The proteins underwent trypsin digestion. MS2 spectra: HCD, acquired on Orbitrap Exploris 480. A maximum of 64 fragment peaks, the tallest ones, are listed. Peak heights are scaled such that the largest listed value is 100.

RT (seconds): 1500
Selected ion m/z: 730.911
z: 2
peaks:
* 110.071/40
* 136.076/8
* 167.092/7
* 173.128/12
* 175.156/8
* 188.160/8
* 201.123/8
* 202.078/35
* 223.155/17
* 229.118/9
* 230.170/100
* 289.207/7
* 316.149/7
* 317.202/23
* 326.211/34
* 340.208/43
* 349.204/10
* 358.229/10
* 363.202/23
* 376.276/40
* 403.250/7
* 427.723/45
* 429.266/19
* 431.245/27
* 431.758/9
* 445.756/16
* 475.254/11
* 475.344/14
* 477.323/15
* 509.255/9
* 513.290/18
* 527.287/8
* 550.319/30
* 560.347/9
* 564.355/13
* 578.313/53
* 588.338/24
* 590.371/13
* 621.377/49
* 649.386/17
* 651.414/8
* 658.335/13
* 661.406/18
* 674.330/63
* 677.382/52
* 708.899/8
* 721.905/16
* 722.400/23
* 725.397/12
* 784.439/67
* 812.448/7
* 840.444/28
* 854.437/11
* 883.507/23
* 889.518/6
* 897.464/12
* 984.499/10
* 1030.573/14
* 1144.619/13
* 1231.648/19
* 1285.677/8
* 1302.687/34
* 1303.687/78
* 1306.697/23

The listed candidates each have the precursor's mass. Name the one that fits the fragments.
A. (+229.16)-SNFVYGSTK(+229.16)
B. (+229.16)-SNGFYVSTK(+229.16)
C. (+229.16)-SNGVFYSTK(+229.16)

A, (+229.16)-SNFVYGSTK(+229.16).

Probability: 99%
Peak assignments: 136.08 -> imm(Y), 230.17 -> whole tag, 289.21 -> a1, 317.20 -> b1, 376.28 -> y1, 403.25 -> a2, 431.25 -> b2, 477.32 -> y2, 550.32 -> a3, 564.36 -> y3, 578.31 -> b3, 621.38 -> y4, 649.39 -> a4, 677.38 -> b4, 721.91 -> p-H2O++, 722.40 -> p-NH3++, 784.44 -> y5, 812.45 -> a5, 840.44 -> b5, 883.51 -> y6, 897.46 -> b6, 984.50 -> b7, 1030.57 -> y7, 1144.62 -> y8